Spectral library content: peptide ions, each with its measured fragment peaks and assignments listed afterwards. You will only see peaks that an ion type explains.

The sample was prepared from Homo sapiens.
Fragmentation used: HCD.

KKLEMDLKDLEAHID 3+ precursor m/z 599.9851
102.055[8%] <imm E>;
104.053[11%] <imm M>;
110.071[57%] <imm H>;
129.102[100%] <b2^2>;
201.086[2%] <internal EA>;
209.102[7%] <internal AH>;
215.138[7%] <internal LE-CO>;
229.118[6%] <y2-H2O>;
240.170[3%] <b2-NH3>;
242.184[4%] <internal KL>;
243.132[10%] <internal LE>;
247.128[9%] <y2>;
251.149[7%] <internal HI>;
257.196[4%] <b2>;
338.145[3%] <internal EAH>;
357.210[4%] <internal DLK>;
370.279[5%] <b3>;
384.187[10%] <y3>;
451.228[3%] <internal LEAH>;
455.222[7%] <y4>;
470.737[5%] <y8^2>;
489.200[2%] <internal LEMD>;
527.275[5%] <y9^2>;
551.299[2%] <b9^2>;
566.251[10%] <y5-H2O>;
584.265[4%] <y5>;
672.360[4%] <b11^2>;
679.344[7%] <y6-H2O>;
697.347[5%] <y6>;
707.882[11%] <b12^2>;
728.361[5%] <b6-NH3>;
745.386[16%] <b6>;
771.380[7%] <y13^2>;
776.408[9%] <b13^2>;
812.372[17%] <y7>;
835.423[6%] <y14^2>;
858.472[8%] <b7>;
940.473[4%] <y8>
Estimated confidence: 99%

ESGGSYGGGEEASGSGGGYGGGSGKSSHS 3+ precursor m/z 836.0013
110.071[2%] <imm H>;
136.076[24%] <imm Y>;
145.061[2%] <internal SG>;
184.072[2%] <internal SGG-H2O>;
187.071[2%] <internal GE>;
189.087[7%] <a2>;
199.071[8%] <b2-H2O>;
202.082[6%] <internal SGG>;
217.082[6%] <b2>;
243.109[8%] <y2>;
256.092[7%] <b3-H2O>;
313.114[14%] <b4-H2O>;
316.115[2%] <internal GEE>;
330.139[5%] <y3>;
373.137[2%] <internal GGEE>;
400.145[31%] <b5-H2O>;
417.171[7%] <y4>;
418.157[3%] <b5>;
430.697[10%] <y10^2>;
512.228[6%] <y11^2>;
553.224[3%] <a6>;
563.209[7%] <b6-H2O>;
569.247[3%] <y13^2>;
581.221[2%] <b6>;
597.760[7%] <y14^2>;
602.293[5%] <y6>;
620.230[8%] <b7-H2O>;
641.275[6%] <y15^2>;
669.787[14%] <y16^2>;
677.254[2%] <b8-H2O>;
704.297[7%] <y17-H2O^2>;
713.302[23%] <y17^2>;
739.805[2%] <y18-H2O^2>;
746.337[7%] <y8>;
748.820[17%] <y18^2>;
749.322[18%] <y18^2 iso1>;
803.364[12%] <y9>;
813.341[14%] <y19^2>;
842.375[2%] <y10-H2O>;
860.381[26%] <y10>;
868.868[5%] <y20-H2O^2>;
877.862[6%] <y20^2>;
897.369[3%] <y21-H2O^2>;
897.868[5%] <y21-NH3^2>;
906.370[21%] <y21^2>;
925.880[3%] <y22-H2O^2>;
926.379[8%] <y22-NH3^2>;
934.885[28%] <y22^2>;
954.387[14%] <y23-H2O^2>;
963.394[100%] <y23^2>;
1023.453[5%] <y11>;
1035.925[5%] <y24-H2O^2>;
1044.928[40%] <y24^2>;
1079.435[3%] <y25-H2O^2>;
1080.465[5%] <y12>;
1088.441[8%] <y25^2>;
1116.939[5%] <y26^2>;
1136.452[3%] <y27-H2O^2>;
1137.491[8%] <y13>;
1145.455[13%] <y27^2>;
1194.515[12%] <y14>;
1281.542[6%] <y15>;
1338.553[11%] <y16>;
1425.610[10%] <y17>;
1496.622[3%] <y18>;
1497.634[3%] <y18 iso1>
Estimated confidence: 99%